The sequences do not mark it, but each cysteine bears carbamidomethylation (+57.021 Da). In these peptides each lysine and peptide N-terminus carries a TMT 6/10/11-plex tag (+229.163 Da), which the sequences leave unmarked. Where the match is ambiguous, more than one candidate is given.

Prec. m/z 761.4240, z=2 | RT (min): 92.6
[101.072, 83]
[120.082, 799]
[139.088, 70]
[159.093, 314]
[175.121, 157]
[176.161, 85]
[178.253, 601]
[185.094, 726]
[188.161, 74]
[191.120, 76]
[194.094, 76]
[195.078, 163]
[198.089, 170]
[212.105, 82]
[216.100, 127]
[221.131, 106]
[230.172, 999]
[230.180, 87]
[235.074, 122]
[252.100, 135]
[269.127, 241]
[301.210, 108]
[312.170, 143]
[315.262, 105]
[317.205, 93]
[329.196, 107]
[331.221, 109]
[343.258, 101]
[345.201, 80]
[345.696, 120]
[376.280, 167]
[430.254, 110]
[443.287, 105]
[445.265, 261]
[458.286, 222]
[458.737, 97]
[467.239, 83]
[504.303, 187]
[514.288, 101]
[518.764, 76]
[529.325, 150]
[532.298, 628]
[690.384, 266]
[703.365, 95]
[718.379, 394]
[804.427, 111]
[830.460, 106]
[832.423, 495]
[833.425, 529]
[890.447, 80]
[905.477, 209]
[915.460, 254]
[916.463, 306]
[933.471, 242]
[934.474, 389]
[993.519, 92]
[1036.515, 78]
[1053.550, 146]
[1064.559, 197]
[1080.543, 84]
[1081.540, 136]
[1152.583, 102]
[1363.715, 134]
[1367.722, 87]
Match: LDAYPGVTFPGR
P(correct): 99%
Mods: only the fixed ones | Formula: C68[13C]4H109N16[15N]O19 | Precursor mass error: +9.5 ppm | Intensity explained: 24% | Backbone bonds with an ion: 6 of 11 | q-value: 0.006 | Protein: Secretion protein HlyD family protein (Dhaf_2016, B8FRD8) | Location: 159-170 | Residues the ladder does not order: P5-F9, P10-G11
What each peak is:
y1: 175.12
y3: 329.20
y8: 830.46
y9: 993.52
y10: 1064.56
b1: 343.26
b2: 458.29
b3: 529.33
y3-NH3: 312.17
a1: 315.26
immonium F: 120.08
cleaved tag: 230.17

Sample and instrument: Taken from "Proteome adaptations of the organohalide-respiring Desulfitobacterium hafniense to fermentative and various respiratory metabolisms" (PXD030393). Sample: Desulfitobacterium hafniense DCB-2. Conditions of this sample: strain: DCB-2; material: cells; extract: OFF-Gel peptide fraction; fraction: 07. Proteolytic enzyme: trypsin. Which instrument and fragmentation? Orbitrap Fusion Lumos and HCD.